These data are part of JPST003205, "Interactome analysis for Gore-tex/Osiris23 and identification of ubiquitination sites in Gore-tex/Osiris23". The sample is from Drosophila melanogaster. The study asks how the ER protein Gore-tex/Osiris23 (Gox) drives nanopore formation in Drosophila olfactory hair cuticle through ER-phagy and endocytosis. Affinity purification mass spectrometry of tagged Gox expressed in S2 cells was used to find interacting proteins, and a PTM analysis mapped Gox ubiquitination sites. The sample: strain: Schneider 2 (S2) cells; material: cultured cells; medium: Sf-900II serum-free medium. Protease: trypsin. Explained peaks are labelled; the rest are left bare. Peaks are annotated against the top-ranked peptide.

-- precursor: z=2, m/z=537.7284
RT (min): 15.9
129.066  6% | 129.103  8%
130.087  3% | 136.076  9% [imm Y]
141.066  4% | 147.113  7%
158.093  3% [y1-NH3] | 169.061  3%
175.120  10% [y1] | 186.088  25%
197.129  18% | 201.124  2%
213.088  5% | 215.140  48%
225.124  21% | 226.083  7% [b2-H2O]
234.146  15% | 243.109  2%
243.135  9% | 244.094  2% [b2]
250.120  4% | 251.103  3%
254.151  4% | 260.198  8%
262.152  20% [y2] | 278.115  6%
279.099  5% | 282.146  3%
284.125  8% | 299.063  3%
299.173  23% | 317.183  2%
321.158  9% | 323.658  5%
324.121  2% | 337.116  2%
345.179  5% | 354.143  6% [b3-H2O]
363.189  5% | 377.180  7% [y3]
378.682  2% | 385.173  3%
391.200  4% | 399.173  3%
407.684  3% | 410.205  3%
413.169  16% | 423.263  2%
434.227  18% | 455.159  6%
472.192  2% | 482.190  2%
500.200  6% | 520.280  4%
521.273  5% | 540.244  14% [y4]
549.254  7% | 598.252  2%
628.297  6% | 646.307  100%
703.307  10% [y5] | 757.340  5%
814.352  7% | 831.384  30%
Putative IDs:
* ENQYYDSR 99%
Intensity explained: 15%
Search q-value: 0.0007
Species: Drosophila melanogaster
Neutral mass: 1073.442 Da